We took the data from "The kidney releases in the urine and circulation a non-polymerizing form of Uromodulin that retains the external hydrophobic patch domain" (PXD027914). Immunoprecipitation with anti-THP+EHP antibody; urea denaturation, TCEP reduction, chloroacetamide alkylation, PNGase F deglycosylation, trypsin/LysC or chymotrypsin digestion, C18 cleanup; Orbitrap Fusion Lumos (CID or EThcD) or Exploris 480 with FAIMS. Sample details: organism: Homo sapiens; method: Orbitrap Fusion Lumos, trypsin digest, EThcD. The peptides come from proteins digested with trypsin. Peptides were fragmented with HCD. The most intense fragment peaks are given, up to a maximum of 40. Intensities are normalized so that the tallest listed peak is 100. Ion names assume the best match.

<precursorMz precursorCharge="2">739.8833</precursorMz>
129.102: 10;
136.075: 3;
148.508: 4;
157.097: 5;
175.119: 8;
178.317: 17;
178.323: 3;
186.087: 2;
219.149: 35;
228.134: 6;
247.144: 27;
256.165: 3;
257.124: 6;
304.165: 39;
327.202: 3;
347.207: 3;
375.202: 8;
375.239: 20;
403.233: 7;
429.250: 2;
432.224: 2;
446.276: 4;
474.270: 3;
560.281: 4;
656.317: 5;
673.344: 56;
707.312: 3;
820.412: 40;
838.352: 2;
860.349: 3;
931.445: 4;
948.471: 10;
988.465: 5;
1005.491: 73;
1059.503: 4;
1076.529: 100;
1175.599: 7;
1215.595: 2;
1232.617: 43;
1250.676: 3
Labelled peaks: 175.119 y1 +R; 673.344 y5; 820.412 y6 +F; 948.471 y7 +Q; 1005.491 y8 +G; 1076.529 y9 +A; 1175.599 y10 +V; 1232.617 y11 +G; 247.144 b2 +FV; 304.165 b3 +G; 403.233 b4 +V; 474.270 b5 +A; 656.317 y5-17; 931.445 y7-17; 988.465 y8-17; 1059.503 y9-17; 1215.595 y11-17; 219.149 a2; 375.239 a4; 446.276 a5; 129.102 int. VG-28; 157.097 int. VG; 186.087 int. GQ; 228.134 int. GVA; 256.165 int. VGV; 257.124 int. AGQ; 327.202 int. VGVA
Likeliest peptide: FVGVAGQFPC[+57.0215]QIR
ID confidence: 99%
Molecular formula: C67H103N19O17S | Calculated mass: 1477.7500 Da | Precursor error: +1.4 ppm | Bond coverage: 8 of 12 | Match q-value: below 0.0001 | Observed mass: 1477.752 Da